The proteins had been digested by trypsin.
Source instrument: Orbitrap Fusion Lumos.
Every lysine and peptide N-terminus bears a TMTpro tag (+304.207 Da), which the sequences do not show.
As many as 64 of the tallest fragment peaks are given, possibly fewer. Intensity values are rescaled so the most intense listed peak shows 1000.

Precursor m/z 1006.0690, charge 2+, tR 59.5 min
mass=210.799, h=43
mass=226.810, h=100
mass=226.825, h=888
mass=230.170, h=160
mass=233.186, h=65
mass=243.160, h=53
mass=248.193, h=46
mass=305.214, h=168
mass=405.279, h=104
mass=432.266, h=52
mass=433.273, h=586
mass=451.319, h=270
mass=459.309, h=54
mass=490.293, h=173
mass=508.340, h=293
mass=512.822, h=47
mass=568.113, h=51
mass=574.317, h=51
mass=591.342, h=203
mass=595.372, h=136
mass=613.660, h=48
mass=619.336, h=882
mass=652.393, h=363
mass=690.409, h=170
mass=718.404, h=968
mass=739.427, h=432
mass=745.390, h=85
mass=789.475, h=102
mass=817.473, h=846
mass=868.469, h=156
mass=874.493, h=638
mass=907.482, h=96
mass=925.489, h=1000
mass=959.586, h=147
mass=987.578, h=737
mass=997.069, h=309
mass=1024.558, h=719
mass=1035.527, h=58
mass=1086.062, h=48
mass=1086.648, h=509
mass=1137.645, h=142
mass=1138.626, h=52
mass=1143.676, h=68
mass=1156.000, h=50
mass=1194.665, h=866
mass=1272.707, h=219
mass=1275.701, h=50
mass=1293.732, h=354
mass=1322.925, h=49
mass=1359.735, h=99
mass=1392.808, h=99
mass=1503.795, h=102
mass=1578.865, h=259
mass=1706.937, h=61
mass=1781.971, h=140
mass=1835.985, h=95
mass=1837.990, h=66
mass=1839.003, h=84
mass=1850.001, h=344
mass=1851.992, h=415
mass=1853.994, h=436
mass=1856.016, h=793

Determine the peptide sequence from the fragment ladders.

The 2+ precursor at m/z 1006.0690 corresponds to a neutral mass of 2010.123 Da.

Start at 19.018 (water plus a proton) and follow the y series from the C-terminus:
y1 451.319: +432.301 = K(+304.21)
y2 508.340: +57.021 = G
y3 595.372: +87.032 = S
y4 652.393: +57.021 = G
y5 739.427: +87.034 = S
y6 868.469: +129.042 = E
y7 925.489: +57.020 = G
y8 1024.558: +99.069 = V
y9 1137.645: +113.087 = L/I
y10 1194.665: +57.020 = G
y11 1293.732: +99.067 = V
y12 1392.808: +99.076 = V
y14 1578.865: +186.057 = a gap, perhaps A + D, or E + G
Gap from the last y ion to MH+: 432.27 = Q with the terminal +304.21

b series, read from the N-terminus, starting from a proton (1.007):
b1 433.273: +432.266 = Q with the terminal +304.21
b2 490.293: +57.020 = G
b3 619.336: +129.043 = E
b4 718.404: +99.068 = V
b5 817.473: +99.069 = V
b6 874.493: +57.020 = G
b7 987.578: +113.085 = L/I
b8 1086.648: +99.070 = V
b9 1143.676: +57.028 = G
b10 1272.707: +129.031 = E
b11 1359.735: +87.028 = S
b13 1503.795: +144.060 = a gap, perhaps G + S
Last b ion to MH+ minus water: 489.33 = a gap, perhaps G + K(+304.21)

The matched peptide reads QGEVVGIVGESGSGK and has a calculated mass of 2010.124 Da. Telling L from I takes more than these masses.

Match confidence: 99%
Fragment matches: y1 +K at 451.319; y2 +G at 508.340; y3 +S at 595.372; y4 +G at 652.393; y5 +S at 739.427; y6 +E at 868.469; y7 +G at 925.489; y8 +V at 1024.558; y9 +I at 1137.645; y10 +G at 1194.665; y11 +V at 1293.732; y12 +V at 1392.808; y14 +GE at 1578.865; b1 +Q at 433.273; b2 +G at 490.293; b3 +E at 619.336; b4 +V at 718.404; b5 +V at 817.473; b6 +G at 874.493; b7 +I at 987.578; b8 +V at 1086.648; b9 +G at 1143.676; b10 +E at 1272.707; b11 +S at 1359.735; b13 +GS at 1503.795; y7-18 at 907.482; a1 at 405.279; a3 at 591.342; a4 at 690.409; a5 at 789.475; a7 at 959.586; prec-18^2+ at 997.069; whole tag at 305.214